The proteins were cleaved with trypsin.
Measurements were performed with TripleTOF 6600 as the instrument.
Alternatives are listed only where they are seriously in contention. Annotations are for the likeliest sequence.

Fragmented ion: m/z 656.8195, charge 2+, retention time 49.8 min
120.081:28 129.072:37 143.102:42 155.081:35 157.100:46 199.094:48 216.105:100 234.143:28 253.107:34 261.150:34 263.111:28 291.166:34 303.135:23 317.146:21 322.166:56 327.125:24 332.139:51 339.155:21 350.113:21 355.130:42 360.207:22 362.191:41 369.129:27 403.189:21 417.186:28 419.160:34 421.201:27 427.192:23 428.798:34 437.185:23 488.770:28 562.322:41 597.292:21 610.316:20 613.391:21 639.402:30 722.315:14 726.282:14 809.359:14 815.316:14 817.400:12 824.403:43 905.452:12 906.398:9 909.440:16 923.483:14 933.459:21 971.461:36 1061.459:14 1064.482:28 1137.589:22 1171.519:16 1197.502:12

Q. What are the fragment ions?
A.
y2 234.143
y3 291.166
y6 562.322
y8 824.403
y9 923.483
b3 303.135
y12-H2O++ 597.292
immonium F 120.081

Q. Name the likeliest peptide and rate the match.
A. TNSSVFDSLAGSK
Match probability: 99%
Competing matches: none found